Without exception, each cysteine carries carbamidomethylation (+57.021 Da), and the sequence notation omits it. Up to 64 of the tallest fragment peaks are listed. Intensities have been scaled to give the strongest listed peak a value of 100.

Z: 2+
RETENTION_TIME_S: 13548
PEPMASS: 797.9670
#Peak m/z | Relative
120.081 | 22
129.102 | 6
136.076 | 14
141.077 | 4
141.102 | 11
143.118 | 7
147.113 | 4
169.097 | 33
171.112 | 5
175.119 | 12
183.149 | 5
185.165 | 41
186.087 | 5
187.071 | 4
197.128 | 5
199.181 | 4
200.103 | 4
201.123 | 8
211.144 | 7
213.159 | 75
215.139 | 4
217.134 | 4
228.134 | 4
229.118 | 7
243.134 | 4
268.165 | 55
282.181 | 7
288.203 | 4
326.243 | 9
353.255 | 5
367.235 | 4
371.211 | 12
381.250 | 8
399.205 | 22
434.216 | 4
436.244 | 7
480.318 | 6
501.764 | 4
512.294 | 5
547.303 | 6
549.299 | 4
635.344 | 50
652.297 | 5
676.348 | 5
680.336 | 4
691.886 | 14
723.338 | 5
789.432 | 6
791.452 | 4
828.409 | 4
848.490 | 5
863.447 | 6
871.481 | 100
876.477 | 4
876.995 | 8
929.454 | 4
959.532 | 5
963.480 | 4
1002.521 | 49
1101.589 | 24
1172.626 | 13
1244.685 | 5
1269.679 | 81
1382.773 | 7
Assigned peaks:
- y8, 871.481
- y12, 1269.679
- b2, 213.159
- internal-PAV, 268.165
- y12++, 635.344
- y9, 1002.521
- a2, 185.165
- internal-PA, 169.097
- y10, 1101.589
- internal-PAVM, 399.205
- y13++, 691.886
- y11, 1172.626
- y1, 175.119
- internal-PA-CO, 141.102
- b3, 326.243
- internal-LPAV, 381.250
- internal-AV-CO, 143.118
- internal-LPA, 282.181
- y8++, 436.244
- internal-LP, 211.144
- y13, 1382.773
- y5, 547.303
- internal-AV, 171.112
- internal-LP-CO, 183.149
- internal-NI, 228.134
- y9++, 501.764
- y4, 434.216
Candidate peptides:
1) VILPAVMPNILAGMR [90%]
Mods: none
Formula: C72H127N19O17S2
Calculated mass: 1593.9099 Da
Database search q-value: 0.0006
Residues whose order the peaks leave open: V1-I2, P8-I10, A12-M14

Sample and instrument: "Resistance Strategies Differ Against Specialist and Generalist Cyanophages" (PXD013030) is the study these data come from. Sample details: organism: Synechococcus; treatment: cyanophage infection. Peptides were generated by digestion with trypsin. Mass spectrometer Q Exactive, fragmentation HCD.